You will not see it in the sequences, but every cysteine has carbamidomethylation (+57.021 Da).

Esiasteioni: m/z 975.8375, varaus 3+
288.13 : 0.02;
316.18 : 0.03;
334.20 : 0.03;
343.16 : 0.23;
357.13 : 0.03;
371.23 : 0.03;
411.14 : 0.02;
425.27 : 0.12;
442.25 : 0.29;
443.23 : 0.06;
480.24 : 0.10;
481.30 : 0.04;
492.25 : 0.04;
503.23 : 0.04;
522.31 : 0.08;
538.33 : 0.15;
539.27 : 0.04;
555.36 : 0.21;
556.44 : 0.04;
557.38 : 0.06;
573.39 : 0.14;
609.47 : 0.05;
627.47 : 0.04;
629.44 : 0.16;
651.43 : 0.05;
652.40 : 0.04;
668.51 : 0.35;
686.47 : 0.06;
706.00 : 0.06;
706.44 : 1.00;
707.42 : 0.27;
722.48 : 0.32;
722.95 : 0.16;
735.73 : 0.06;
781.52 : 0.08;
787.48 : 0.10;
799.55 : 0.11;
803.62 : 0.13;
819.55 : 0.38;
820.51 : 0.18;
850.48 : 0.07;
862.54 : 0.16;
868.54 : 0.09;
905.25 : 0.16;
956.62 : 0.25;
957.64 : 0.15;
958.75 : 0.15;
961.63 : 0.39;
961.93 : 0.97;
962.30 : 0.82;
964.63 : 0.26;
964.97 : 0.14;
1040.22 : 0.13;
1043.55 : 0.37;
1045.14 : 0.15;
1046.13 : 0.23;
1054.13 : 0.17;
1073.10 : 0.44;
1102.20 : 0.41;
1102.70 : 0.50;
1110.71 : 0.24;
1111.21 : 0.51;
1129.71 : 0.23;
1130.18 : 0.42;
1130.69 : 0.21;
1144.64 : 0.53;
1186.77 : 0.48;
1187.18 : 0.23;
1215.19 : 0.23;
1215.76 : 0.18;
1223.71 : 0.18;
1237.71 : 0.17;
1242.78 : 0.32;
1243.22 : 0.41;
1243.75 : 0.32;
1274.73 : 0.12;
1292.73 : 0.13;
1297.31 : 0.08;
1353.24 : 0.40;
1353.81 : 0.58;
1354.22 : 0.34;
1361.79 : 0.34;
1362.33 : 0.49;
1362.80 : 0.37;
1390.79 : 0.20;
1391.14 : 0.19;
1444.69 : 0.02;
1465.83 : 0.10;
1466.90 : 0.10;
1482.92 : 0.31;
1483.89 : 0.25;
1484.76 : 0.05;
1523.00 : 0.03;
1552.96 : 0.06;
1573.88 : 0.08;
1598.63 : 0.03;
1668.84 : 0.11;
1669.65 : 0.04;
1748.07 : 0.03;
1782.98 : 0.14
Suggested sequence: [Carbamyl]-GIEVLLLSDRVDEWLTSHLPEFEGK
Confidence in the match: medium, 70%
Competing matches: something unlisted, very low, 30%
Observed mass: 2924.491 Da
Ion assignments: y6 at 706.44, b12 at 1353.81, y10 at 1144.64, y18(2+) at 1073.10, y7 at 819.55, y9 at 1043.55, b6 at 668.51, b23(2+) at 1361.79, y12(2+) at 722.48, y21(2+) at 1242.78, b13 at 1482.92, b4 at 442.25, y6+i at 707.42, y8 at 956.62, b13+i at 1483.89, b19(2+) at 1110.71, y19(2+) at 1129.71, b3 at 343.16, b5 at 555.36, y7+i at 820.51, b21(2+) at 1223.71, b18(2+) at 1054.13, y23(3+) at 905.25, y11(2+) at 629.44, y8+i at 957.64, b18-H2O(2+) at 1045.14, b14 at 1668.84, b13-NH3 at 1465.83, b13-NH3+i at 1466.90, y4 at 480.24, b8 at 868.54, b7 at 781.52, b22(2+) at 1297.31, y9(2+) at 522.31, b4+i at 443.23, y5 at 609.47, b5+i at 556.44, b14+i at 1669.65, y4+i at 481.30, y3-NH3 at 316.18

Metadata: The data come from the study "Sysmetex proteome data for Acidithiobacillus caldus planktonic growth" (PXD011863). Sample organism: Acidithiobacillus caldus. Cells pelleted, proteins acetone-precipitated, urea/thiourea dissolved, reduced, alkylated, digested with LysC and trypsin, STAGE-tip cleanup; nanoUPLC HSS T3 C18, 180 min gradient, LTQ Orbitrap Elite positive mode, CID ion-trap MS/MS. Sample conditions: material: planktonic cells. Protein digestion was performed with trypsin. Which instrument? LTQ Orbitrap Elite. Low-resolution MS/MS; allow 0.5 m/z on fragment masses.